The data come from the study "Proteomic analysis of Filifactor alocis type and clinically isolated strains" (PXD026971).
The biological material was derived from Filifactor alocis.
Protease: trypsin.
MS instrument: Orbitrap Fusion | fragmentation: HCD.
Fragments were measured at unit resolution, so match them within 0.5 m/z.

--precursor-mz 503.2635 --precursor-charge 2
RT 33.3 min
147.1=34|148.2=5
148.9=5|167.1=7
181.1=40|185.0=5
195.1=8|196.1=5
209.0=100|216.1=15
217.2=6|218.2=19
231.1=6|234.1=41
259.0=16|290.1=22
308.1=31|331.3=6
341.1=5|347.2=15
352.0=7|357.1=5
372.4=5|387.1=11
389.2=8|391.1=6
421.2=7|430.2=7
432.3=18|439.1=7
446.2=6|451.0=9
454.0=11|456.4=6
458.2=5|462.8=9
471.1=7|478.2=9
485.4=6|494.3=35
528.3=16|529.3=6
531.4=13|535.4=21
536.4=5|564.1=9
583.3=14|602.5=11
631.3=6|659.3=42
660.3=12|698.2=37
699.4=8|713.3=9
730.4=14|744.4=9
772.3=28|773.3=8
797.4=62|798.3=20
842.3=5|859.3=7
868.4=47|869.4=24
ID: HAVYGMLSK
Reliability: 99%
Molecular formula: C45H72N12O12S
Calculated monoisotopic mass: 1004.5113 Da
Precursor error: +1.1 ppm
Protein match: Large ribosomal subunit protein uL13 (rplM, D6GR79)
Residues whose order the peaks leave open: none
Annotation:
147.1 y1
181.1 a2
209.0 b2
216.1 y2-H2O
234.1 y2
290.1 b3-H2O
308.1 b3
347.2 y3
471.1 b4
478.2 y4
494.3 precursor-H2O²⁺
528.3 b5
529.3 b5+i
535.4 y5
536.4 y5+i
631.3 a6
659.3 b6
660.3 b6+i
698.2 y6
699.4 y6+i
744.4 a7
772.3 b7
773.3 b7+i
797.4 y7
798.3 y7+i
859.3 b8
868.4 y8
869.4 y8+i